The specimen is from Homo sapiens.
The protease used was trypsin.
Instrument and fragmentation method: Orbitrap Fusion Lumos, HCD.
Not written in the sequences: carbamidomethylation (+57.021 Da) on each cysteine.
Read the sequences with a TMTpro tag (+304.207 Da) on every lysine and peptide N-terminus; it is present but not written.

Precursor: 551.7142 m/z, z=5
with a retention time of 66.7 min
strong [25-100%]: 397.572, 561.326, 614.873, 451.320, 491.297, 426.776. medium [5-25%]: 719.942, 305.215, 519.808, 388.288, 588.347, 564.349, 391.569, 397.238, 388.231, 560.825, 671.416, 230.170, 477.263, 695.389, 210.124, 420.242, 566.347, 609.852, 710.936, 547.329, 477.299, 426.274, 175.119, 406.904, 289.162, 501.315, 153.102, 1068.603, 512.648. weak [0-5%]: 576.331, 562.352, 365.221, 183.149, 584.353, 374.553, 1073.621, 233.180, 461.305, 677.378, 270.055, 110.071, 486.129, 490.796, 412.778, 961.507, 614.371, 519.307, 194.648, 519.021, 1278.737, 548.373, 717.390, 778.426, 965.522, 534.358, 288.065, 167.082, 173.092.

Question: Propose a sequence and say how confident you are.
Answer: DKEGT[Phospho]PPLTKEDK
Confidence: near certain, 99%

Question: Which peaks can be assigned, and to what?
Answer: 561.33 [b5-98^2+], 614.87 [y5^2+], 451.32 [y1], 491.30 [b3^2+], 426.78 [b2^2+], 719.94 [y7^2+], 305.22 [tag ion], 519.81 [b4^2+], 564.35 [y4^2+], 671.42 [y6^2+], 695.39 [y3], 420.24 [b1], 566.35 [y2], 609.85 [b6-98^2+], 710.94 [y7-18^2+], 512.65 [y8^3+], 562.35 [int(KE)], 677.38 [y3-18], 778.43 [int(TKED)], 534.36 [int(TK)]